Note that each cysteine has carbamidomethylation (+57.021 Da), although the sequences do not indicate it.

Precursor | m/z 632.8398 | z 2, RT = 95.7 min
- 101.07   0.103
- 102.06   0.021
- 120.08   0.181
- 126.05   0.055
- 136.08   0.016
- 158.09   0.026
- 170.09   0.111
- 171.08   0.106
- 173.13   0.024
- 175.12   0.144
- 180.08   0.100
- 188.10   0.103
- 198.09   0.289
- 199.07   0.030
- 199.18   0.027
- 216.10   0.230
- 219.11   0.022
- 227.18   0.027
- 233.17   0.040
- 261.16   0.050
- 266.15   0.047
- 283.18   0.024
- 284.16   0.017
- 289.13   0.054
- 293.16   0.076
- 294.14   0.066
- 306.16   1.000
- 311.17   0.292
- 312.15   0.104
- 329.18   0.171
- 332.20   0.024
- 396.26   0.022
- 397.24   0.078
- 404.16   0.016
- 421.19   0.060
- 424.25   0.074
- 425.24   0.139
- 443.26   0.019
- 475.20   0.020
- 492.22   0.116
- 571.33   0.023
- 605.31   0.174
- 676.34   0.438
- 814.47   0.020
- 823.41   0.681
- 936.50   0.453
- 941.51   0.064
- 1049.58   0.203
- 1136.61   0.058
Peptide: QSILFAIADMR
Estimated confidence: 0.99
Modifications: none
Molecular formula: C56H93N15O16S
Theoretical neutral mass: 1263.6645 Da
Precursor error: +0.4 ppm
Share of listed intensity explained: 87%
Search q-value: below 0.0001
Observed mass: 1263.665 Da
Residues the ladder does not order: none
Fragment assignments: 175.12 is y1, 306.16 is y2, 421.19 is y3, 492.22 is y4, 605.31 is y5, 676.34 is y6, 823.41 is y7, 936.50 is y8, 1049.58 is y9, 1136.61 is y10, 216.10 is b2, 329.18 is b3, 158.09 is y1-NH3, 289.13 is y2-NH3, 404.16 is y3-NH3, 475.20 is y4-NH3, 198.09 is b2-H2O, 199.07 is b2-NH3, 311.17 is b3-H2O, 312.15 is b3-NH3, 424.25 is b4-H2O, 425.24 is b4-NH3, 571.33 is b5-H2O, 941.51 is b9-H2O, 101.07 is a1, 188.10 is a2, 199.18 is internal IL-CO, 219.11 is internal FA, 227.18 is internal IL, 233.17 is internal LF-CO, 261.16 is internal LF, 332.20 is internal LFA, 120.08 is imm F

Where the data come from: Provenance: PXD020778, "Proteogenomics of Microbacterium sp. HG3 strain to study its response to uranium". Taxonomy: Microbacterium sp. Recorded for this sample: strain: HG3. The proteins were cleaved with trypsin. The instrument was Q Exactive HF.